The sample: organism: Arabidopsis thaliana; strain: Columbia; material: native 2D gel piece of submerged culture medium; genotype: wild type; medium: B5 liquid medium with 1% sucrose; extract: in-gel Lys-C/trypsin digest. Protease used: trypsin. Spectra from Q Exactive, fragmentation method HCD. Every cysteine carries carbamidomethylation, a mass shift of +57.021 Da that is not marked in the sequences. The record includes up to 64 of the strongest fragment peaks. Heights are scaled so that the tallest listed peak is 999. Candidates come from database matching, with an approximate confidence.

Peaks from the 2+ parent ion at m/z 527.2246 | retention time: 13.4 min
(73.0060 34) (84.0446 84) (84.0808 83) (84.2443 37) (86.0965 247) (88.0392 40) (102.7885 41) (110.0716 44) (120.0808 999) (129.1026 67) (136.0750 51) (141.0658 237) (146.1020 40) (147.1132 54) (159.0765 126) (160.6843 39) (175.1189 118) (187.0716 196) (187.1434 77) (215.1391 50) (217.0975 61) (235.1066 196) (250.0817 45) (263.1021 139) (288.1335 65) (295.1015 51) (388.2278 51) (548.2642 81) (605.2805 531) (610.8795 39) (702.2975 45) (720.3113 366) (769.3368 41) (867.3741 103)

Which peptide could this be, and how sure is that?
ADFDGCNVR 0.99

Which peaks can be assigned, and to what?
Imm-D (88.0392), Imm-F (120.0808), a2 (159.0765), y1 (175.1189), b2 (187.0716), int DF-CO (235.1066), int DF (263.1021), y3 (388.2278), y4 (548.2642), y5 (605.2805), y6-H2O (702.2975), y6 (720.3113), y7 (867.3741)

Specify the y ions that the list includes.
y1, y3, y4, y5, y6 and y7.

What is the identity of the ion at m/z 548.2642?
m/z 548.2642 is labelled y4, which refers to the last 4 residues (CNVR), charge 1+.

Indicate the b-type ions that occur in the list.
b2.